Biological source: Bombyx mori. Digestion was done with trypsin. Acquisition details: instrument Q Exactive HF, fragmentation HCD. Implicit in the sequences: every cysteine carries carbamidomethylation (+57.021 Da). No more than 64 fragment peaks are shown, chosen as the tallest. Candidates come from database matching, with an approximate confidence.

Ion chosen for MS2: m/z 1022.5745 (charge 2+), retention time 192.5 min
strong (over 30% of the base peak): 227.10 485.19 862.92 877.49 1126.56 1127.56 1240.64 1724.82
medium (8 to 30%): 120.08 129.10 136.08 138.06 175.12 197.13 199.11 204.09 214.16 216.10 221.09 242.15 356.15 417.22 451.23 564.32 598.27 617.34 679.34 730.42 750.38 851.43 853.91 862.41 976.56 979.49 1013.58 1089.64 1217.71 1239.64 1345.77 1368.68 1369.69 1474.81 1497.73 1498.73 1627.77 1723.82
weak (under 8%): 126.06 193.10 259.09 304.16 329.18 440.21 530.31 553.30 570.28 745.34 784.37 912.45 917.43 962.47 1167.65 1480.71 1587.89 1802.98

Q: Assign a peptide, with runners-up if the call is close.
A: QLSQLEQQLVFLSLGNAR
Est. probability: 0.99

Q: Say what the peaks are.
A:
  877.49 y8
  175.12 y1
  617.34 y6
  120.08 Imm-F
  1474.81 y13
  976.56 y9
  1089.64 y10
  1345.77 y12
  1217.71 y11
  730.42 y7
  417.22 y4
  214.16 a2
  242.15 b2
  1587.89 y14
  440.21 b4-NH3
  1167.65 b10
  553.30 b5-NH3
  329.18 b3
  530.31 y5
  1802.98 y16
Looks chimeric with: YGVPEEEIFQTADLFER (2+, m/z 1021.99): b2 221.09, y2 304.16, y3 451.23, y4 564.32, y5 679.34, y6 750.38, y7 851.43, b8 917.43, y8 979.49, y9 1126.56, y10 1239.64, y11 1368.68, y12 1497.73, y14 1723.82